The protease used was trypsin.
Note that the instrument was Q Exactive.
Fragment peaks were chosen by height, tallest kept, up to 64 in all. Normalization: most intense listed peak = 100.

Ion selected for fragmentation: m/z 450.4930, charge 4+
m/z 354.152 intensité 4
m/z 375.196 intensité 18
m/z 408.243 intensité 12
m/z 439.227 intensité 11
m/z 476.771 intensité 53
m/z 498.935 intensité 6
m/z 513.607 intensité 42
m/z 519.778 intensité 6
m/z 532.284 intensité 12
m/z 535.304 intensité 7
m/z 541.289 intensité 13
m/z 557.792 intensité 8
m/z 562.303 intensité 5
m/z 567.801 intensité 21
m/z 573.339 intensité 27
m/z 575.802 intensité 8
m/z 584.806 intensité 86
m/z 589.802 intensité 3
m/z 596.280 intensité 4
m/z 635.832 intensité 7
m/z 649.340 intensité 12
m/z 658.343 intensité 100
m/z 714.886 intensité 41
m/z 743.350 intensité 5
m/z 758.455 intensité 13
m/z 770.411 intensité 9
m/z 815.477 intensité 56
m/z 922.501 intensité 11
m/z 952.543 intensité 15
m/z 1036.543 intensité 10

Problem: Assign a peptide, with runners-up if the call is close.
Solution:
1) LEQLFSEHGK(+57.02)VVEAR | high
2) LEQLFSEH(+57.02)GKVVEAR | very low

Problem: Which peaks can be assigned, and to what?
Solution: 658.34 -> y11(2+), 584.81 -> y10(2+), 815.48 -> y7, 476.77 -> y8(2+), 714.89 -> y12(2+), 573.34 -> y5, 375.20 -> y3, 952.54 -> y8, 541.29 -> y9(2+), 758.46 -> y6, 649.34 -> y11-H2O(2+), 408.24 -> y7(2+), 532.28 -> y9-H2O(2+), 439.23 -> y11(3+), 770.41 -> y13-NH3(2+), 575.80 -> y10-H2O(2+)

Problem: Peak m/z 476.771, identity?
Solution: m/z 476.771 represents y8(2+), namely the last 8 residues (HGKVVEAR), charge 2+.

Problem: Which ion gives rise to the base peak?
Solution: The m/z 658.343 peak is y11(2+), meaning the last 11 residues (FSEHGKVVEAR), charge 2+.

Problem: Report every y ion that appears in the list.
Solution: y3, y5, y6, y7, y8, y9, y10, y11 and y12.